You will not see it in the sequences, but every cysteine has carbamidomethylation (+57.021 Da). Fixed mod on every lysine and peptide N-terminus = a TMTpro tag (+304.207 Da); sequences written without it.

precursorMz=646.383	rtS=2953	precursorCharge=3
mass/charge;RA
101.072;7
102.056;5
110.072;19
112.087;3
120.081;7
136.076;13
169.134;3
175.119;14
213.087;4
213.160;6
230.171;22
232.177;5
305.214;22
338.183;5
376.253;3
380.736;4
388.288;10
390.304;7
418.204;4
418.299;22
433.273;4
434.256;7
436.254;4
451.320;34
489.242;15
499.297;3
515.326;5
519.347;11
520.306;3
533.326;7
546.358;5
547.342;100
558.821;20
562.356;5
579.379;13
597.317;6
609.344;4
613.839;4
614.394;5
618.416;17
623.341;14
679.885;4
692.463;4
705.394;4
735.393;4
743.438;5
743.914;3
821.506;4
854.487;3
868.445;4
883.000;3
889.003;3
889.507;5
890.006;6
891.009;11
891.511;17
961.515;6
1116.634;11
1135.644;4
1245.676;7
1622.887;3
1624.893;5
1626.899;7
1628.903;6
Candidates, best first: {"ARVEQLDELQK": 0.99}
Formula: C72[13C]14H147N19[15N]4O26
Calculated mass: 1936.1239 Da
Explained intensity: 30%
Explained peaks: 101.07 imm. Q | 102.06 imm. E | 112.09 imm. R-NH3 | 305.21 tag ion | 376.25 b1 | 380.74 b4++ | 436.25 b5-NH3++ | 451.32 y1 | 515.33 b2-NH3 | 558.82 b7++ | 562.36 y2-NH3 | 579.38 y2 | 614.39 b3-NH3 | 623.34 b8++ | 679.89 b9++ | 692.46 y3 | 743.44 b4-NH3 | 743.91 b10++ | 821.51 y4 | 1116.63 b7 | 1245.68 b8

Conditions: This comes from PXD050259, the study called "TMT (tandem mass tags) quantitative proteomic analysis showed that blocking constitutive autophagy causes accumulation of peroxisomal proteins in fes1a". The sample is from Arabidopsis thaliana. Nine-day-old seedlings were lysed in SDT buffer, digested with trypsin by FASP, and 100 µg peptides per sample were TMT-labelled. The pooled peptides were fractionated and analysed by LC-MS/MS on a Q Exactive HF. Sample conditions: material: seedlings; medium: MS solid medium. Peptides were generated by digestion with trypsin. Instrument: Q Exactive HF; fragmentation: HCD.